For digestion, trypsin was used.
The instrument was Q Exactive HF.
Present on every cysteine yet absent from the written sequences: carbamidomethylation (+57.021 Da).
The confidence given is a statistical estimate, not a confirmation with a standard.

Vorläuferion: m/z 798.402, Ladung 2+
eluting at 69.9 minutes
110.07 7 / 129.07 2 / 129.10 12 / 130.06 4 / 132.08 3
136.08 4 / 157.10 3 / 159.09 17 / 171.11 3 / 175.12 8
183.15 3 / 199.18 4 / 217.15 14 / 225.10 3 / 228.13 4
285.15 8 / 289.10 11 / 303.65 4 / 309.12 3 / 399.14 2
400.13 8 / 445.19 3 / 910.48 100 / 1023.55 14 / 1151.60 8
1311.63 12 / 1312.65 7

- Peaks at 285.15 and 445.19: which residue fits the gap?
  The spacing of 160.04 matches cysteine (C) with carbamidomethylation, whose residue mass is 160.03.

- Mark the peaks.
  910.48 y7
1023.55 y8
1311.63 y10
129.10 a2
289.10 internal QC
175.12 y1
1151.60 y9
285.15 b3
136.08 immonium Y
228.13 internal VQ
445.19 b4
157.10 b2

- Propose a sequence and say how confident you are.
  GVQCQIPVQTYFR (0.99)

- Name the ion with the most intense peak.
  Assignment for m/z 910.48: y7, i.e. the last 7 residues (PVQTYFR), charge 1+.

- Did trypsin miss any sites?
  None were missed.

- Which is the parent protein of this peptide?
  FeS assembly protein SufB (SMU_1293c, Q8DTP0), residues 186 to 198.